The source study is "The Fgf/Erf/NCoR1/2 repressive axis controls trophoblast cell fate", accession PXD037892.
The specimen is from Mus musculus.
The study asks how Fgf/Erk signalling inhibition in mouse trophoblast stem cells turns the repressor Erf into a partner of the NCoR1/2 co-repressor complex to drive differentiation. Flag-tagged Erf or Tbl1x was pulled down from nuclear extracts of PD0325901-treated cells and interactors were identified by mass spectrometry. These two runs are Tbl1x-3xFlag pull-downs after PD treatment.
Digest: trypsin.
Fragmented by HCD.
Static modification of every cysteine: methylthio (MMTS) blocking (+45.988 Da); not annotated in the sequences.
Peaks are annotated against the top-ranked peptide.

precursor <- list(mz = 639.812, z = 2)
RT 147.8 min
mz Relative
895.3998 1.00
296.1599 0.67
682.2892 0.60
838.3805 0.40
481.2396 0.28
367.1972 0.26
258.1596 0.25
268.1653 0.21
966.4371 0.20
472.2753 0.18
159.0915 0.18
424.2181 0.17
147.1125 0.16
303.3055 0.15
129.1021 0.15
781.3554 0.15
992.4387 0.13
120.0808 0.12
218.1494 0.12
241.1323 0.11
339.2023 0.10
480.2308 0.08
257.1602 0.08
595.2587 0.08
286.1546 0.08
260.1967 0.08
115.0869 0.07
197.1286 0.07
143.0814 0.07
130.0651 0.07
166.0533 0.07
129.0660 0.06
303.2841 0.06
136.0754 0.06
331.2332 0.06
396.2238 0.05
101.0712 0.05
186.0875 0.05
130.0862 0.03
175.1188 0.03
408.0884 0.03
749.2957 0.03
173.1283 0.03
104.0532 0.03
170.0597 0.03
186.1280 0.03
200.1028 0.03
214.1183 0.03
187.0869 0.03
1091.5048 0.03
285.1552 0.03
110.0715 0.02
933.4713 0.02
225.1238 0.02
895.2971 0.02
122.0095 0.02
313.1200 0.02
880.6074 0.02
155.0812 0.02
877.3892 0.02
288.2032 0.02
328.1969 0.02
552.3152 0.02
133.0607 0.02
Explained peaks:
147.11 → y1 +K
218.15 → y2 +A
331.23 → y3 +L
480.23 → y4 +C
595.26 → y5 +D
682.29 → y6 +S
781.36 → y7 +V
838.38 → y8 +G
895.40 → y9 +G
966.44 → y10 +A
129.10 → y1-H2O
130.09 → y1-NH3
877.39 → y9-H2O
225.12 → b2-NH3
296.16 → b3-NH3
367.20 → b4-NH3
424.22 → b5-NH3
481.24 → b6-NH3
101.07 → a1
115.09 → internal-AA-CO
129.07 → internal-AG
143.08 → internal-AA
186.09 → internal-AGG
200.10 → internal-AAG
214.12 → internal-GGV
285.16 → internal-AGGV
Best candidate: QLAAGGVSDCLAK, 0.99
Mods: only the fixed ones
Theoretical neutral mass: 1277.6108 Da
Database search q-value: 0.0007
Protein: Plasminogen (Plg, P20918)
Protein's organism: Mus musculus
Measured neutral mass: 1277.609 Da
Residues whose order the peaks leave open: Q1-A3